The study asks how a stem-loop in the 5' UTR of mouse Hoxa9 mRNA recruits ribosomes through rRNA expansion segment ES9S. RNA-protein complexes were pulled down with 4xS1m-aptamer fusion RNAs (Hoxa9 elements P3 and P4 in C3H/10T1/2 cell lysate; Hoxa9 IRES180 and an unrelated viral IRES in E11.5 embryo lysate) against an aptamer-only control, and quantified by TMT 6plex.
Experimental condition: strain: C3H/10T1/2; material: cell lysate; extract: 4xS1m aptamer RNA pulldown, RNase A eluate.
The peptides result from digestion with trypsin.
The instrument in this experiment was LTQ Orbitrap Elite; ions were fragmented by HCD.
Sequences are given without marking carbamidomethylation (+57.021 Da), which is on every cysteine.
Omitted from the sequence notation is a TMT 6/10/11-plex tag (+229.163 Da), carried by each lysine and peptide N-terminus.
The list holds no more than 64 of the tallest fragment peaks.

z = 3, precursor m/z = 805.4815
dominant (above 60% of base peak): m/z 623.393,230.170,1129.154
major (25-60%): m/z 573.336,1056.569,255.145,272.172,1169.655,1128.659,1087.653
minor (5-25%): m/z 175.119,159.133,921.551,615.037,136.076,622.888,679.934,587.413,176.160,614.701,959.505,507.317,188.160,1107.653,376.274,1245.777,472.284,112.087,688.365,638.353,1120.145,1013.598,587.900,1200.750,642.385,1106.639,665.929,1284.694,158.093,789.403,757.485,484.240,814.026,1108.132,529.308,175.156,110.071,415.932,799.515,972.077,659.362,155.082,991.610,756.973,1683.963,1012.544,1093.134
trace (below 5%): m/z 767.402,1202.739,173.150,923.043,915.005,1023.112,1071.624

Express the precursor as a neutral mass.
It comes to 2413.423 Da, via (m/z − 1.00728) × 3.

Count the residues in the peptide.
16 residues long.

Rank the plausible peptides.
* KGEKDIPGLTDTTVPR [99%]

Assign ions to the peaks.
175.119 = y1 +R | 272.172 = y2 +P | 472.284 = y4 +TV | 573.336 = y5 +T | 688.365 = y6 +D | 1056.569 = y10 | 1169.655 = y11 +I | 1245.777 = b5 | 623.393 = b5^2 | 679.934 = b6^2 +I | 756.973 = b8^2 +PG | 921.551 = b11^2 +LTD | 972.077 = b12^2 +T | 158.093 = y1-17 | 255.145 = y2-17 | 1013.598 = b13-18^2 | 155.082 = internal PG | 484.240 = internal PGLTD | 659.362 = internal GEKD | 112.087 = imm. R-17 | 230.170 = intact tag

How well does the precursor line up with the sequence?
Calculated m/z: 805.4789; error: +3.2 ppm.

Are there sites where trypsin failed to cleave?
2, on the C-terminal side of K1 and K4.